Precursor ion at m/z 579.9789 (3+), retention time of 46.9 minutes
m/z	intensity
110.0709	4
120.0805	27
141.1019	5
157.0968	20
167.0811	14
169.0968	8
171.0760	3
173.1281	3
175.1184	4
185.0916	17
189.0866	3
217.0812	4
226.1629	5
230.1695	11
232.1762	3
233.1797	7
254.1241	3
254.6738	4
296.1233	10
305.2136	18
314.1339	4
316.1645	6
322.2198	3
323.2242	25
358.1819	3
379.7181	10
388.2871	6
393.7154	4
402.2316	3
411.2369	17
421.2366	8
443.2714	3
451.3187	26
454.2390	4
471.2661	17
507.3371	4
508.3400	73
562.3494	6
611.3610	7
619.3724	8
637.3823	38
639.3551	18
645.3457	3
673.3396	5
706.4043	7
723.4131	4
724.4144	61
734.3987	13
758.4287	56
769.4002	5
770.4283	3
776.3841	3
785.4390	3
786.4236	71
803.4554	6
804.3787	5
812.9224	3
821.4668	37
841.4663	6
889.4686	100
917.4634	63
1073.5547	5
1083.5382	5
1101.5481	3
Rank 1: LSNRPAFMPSEGK[TMTpro], good, 90%; or ISNRPAFMPSEGK[TMTpro], speculative, 10%
Mods: a TMTpro tag on K13; Calculated monoisotopic mass: 1736.9204 Da; Error: -3.2 ppm; Explained intensity: 85%; Observed mass: 1736.915 Da; Residues whose order the peaks leave open: N3-R4, P5-A6
Matched peaks, assuming the first: 120.0805 [imm. F], 141.1019 [internal PA-28], 157.0968 [internal PS-28], 167.0811 [internal PS-18], 169.0968 [internal PA], 173.1281 [a2], 185.0916 [internal PS], 189.0866 [internal SE-28], 217.0812 [internal SE], 226.1629 [y1^2], 254.6738 [y2^2], 296.1233 [internal PSE-18], 305.2136 [cleaved tag], 314.1339 [internal PSE], 316.1645 [internal PAF], 358.1819 [internal SNR], 393.7154 [b7^2], 402.2316 [y5-18^2], 411.2369 [y5^2], 443.2714 [a4], 451.3187 [y1], 454.2390 [b4-17], 471.2661 [b4], 508.3400 [y2], 611.3610 [a6], 619.3724 [y3-18], 637.3823 [y3], 639.3551 [b6], 706.4043 [y4-18], 724.4144 [y4], 758.4287 [a7], 769.4002 [y11^2], 786.4236 [b7], 803.4554 [y5-18], 812.9224 [y12^2], 821.4668 [y5], 889.4686 [a8], 917.4634 [b8], 1073.5547 [a10], 1083.5382 [b10-18], 1101.5481 [b10]

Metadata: Origin (species): Homo sapiens. Protease for the digest: trypsin. The measurements used Orbitrap Exploris 480 as the mass spectrometer and HCD for fragmentation.